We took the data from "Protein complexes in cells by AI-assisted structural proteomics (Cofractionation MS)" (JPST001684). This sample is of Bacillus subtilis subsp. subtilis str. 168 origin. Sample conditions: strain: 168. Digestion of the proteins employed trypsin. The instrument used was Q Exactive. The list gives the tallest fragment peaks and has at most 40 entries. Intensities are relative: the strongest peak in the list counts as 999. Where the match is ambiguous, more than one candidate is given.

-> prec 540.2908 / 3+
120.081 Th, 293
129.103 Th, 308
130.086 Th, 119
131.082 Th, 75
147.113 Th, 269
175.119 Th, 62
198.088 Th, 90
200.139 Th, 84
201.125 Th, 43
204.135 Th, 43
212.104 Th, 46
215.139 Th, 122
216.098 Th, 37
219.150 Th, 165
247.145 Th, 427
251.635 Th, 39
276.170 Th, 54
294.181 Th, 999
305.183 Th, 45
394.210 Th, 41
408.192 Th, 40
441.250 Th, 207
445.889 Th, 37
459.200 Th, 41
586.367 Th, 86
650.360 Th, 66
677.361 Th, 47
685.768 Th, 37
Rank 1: KAQQQTGKM[Oxidation]LVEGGK (strong)
Error: -0.2 ppm | Share of listed intensity explained: 23% | Bonds covered: 4 of 14 | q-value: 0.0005 | Protein match: ADP-ribosyltransferase (P5658_02055, A0AC61YXQ4) | Location: 2-16 | Protein's organism: Bacillus subtilis | Measured neutral mass: 1617.851 Da | Order taken from the database: K1-A2, Q3-E12
Marked peaks: 129.103: y(1)-H2O, 130.086: y(1)-NH3, 131.082: y(3)²⁺, 147.113: y(1), 200.139: b(2), 204.135: y(2)